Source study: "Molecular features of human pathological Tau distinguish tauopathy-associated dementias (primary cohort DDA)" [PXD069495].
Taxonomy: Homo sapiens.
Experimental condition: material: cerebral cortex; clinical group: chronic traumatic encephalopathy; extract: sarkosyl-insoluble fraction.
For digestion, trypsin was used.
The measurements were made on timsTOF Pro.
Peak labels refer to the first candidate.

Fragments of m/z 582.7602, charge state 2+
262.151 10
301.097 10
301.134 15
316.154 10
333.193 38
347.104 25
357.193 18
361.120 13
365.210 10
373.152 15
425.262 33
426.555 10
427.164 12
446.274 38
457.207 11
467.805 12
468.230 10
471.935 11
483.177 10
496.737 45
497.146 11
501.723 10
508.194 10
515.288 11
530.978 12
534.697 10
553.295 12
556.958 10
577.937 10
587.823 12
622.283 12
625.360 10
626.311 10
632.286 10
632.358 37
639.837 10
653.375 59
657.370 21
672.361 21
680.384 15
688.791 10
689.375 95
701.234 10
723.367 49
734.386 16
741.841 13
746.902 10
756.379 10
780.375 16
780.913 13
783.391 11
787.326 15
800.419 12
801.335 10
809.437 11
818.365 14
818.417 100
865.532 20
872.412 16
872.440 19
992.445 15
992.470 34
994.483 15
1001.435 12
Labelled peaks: 818.417 -> y6, 689.375 -> y5, 496.737 -> y7^2+, 446.274 -> y3, 333.193 -> y2, 632.358 -> y4, 992.470 -> y7, 347.104 -> b3, 672.361 -> y5-17, 357.193 -> GWL internal, 373.152 -> EGW internal, 361.120 -> C[Propionamide]EG internal, 800.419 -> y6-18, 701.234 -> b6-18
Peptide call: GDC[Propionamide]EGWLWK (firm, 99%)
Formula: C53H73N13O15S
Monoisotopic mass: 1163.5070 Da
Precursor error: -1.0 ppm
Share of listed intensity explained: 41%
Bond coverage: 6 of 8
Organism: Homo sapiens
Precursor neutral mass: 1163.506 Da
Order taken from the database: G1-D2, W8-K9